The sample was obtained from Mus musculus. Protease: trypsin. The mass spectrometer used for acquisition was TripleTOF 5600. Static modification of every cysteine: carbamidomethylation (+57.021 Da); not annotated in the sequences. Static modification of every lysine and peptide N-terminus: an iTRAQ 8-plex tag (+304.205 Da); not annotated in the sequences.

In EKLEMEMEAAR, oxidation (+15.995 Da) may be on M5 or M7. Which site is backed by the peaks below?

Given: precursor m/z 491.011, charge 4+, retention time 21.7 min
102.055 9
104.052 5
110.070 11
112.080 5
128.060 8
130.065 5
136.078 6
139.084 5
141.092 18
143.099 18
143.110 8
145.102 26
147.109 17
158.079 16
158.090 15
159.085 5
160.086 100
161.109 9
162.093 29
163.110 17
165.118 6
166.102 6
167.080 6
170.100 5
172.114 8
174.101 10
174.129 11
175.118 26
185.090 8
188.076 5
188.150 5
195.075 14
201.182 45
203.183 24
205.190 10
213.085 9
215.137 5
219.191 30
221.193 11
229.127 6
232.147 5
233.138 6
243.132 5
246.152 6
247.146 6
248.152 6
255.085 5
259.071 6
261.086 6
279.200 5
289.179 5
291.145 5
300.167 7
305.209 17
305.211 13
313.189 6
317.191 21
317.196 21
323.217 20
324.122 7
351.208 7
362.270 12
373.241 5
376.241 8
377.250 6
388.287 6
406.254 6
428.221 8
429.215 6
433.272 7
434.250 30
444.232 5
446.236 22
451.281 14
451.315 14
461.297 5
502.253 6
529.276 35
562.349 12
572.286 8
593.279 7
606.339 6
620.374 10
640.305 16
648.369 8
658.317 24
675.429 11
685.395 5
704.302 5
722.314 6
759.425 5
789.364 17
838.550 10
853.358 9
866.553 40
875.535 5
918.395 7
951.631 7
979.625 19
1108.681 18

Agreement with y(5) at 593.279, b(5)^2 at 620.374 and y(6) at 722.314 is found for M7 but not for M5. The modification is assigned to M7: EKLEMEM[+15.9949]EAAR.

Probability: 98%
Assignments:
imm E: 102.055
imm M: 104.052
y(1)-NH3: 158.090
y(1): 175.118
y(2)-NH3: 229.127
y(2): 246.152
y(3)-NH3: 300.167
intact tag: 305.211
y(3): 317.191
a(1): 406.254
y(4)-H2O: 428.221
y(4)-NH3: 429.215
b(1): 434.250
y(4): 446.236
y(5)-CH4SO: 529.276
y(5): 593.279
b(5)^2: 620.374
y(6)-CH4SO: 658.317
int(KLE): 675.429
y(6)-H2O: 704.302
y(6): 722.314
a(2): 838.550
y(7): 853.358
b(2): 866.553
y(8)-CH4SO: 918.395
a(3): 951.631
b(3): 979.625
b(4): 1108.681